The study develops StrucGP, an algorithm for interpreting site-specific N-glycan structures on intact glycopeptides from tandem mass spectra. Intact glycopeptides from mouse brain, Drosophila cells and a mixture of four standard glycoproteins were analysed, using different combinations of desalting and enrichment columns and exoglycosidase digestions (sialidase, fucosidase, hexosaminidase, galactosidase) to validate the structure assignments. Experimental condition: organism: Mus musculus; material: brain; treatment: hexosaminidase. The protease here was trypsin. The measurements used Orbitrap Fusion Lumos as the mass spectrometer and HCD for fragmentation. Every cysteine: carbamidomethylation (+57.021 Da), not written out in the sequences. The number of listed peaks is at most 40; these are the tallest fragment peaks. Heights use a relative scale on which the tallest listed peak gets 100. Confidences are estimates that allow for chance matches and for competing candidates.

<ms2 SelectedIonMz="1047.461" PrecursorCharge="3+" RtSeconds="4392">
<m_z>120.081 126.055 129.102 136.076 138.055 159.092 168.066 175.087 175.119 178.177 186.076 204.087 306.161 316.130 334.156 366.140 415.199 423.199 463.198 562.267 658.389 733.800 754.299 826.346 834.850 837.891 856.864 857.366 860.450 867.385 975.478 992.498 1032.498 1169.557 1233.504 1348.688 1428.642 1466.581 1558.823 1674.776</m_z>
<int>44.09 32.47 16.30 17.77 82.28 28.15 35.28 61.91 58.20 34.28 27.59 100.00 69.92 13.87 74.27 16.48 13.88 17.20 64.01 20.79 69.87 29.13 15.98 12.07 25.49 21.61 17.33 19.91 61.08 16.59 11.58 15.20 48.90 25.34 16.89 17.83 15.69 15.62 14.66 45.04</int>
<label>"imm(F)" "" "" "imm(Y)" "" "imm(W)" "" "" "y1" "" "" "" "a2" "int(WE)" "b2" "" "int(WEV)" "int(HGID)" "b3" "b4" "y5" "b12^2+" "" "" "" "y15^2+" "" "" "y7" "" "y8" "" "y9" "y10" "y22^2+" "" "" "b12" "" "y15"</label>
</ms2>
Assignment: FWEVISDEHGIDPTGSYHGDSDLQLER and a calcium ion in place of two protons (+37.947 Da), position not fixed by the fragments [40%]